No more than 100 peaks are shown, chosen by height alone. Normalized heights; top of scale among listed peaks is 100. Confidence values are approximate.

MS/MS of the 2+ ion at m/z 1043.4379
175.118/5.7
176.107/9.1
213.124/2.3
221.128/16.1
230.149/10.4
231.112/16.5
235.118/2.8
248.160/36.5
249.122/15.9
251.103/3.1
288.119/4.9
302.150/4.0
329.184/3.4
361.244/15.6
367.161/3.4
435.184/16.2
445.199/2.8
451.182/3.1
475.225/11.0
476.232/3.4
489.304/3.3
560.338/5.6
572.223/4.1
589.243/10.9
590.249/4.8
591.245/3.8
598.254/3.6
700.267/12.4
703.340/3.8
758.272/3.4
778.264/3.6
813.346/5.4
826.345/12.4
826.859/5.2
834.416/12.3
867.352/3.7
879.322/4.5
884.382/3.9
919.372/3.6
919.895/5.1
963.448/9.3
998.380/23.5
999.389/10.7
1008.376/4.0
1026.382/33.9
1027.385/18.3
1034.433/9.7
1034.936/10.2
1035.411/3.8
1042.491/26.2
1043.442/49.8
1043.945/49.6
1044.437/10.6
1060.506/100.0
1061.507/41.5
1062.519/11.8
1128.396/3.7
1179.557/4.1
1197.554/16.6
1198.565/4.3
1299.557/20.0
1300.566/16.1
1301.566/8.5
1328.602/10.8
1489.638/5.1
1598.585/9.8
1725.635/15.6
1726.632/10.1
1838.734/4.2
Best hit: FTADYC(+57.02)MHPEGGC(+57.02)AQLTK (prob. 90%)
PTMs: carbamidomethylation on C6 and carbamidomethylation on C13
Elemental formula: C88H132N24O29S3
Precursor error: -6.8 ppm
Share of listed intensity explained: 74%
Organism: Ruegeria pomeroyi
Order not shown by the fragments: F1-T2, A3-D4, G11-C13, T17-K18
Fragment assignments:
248.160,y2
361.244,y3
489.304,y4
560.338,y5
834.416,y8
963.448,y9
1060.506,y10
1197.554,y11
1328.602,y12
826.345,y14^2
919.372,y16^2
249.122,b2
435.184,b4
598.254,b5
758.272,b6
1026.382,b8
1725.635,b15
1838.734,b16
230.149,y2-18
703.340,y6-17
1179.557,y11-18
231.112,b2-18
302.150,b3-18
1008.376,b8-18
221.128,a2
998.380,a8
1034.433,precursor-18^2
1043.442,precursor^2
235.118,int. HP
288.119,int. TAD
451.182,int. TADY
999.389,a8 13C
1027.385,b8 13C
1034.936,precursor-18^2 13C
1043.945,precursor^2 13C
1061.507,y10 13C
1062.519,y10 13C2
1198.565,y11 13C
1726.632,b15 13C

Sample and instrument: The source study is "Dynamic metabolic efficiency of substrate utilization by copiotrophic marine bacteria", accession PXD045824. The study's record names Alteromonas macleodii and Ruegeria pomeroyi DSS-3. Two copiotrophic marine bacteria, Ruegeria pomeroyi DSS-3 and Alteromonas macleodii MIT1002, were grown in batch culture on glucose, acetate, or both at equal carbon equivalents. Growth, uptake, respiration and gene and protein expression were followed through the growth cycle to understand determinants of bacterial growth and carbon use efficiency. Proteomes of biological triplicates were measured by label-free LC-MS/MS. Sample conditions: strain: DSS-3; material: cells; medium: acetate. Proteins were digested with trypsin. Instrument used: Orbitrap Fusion.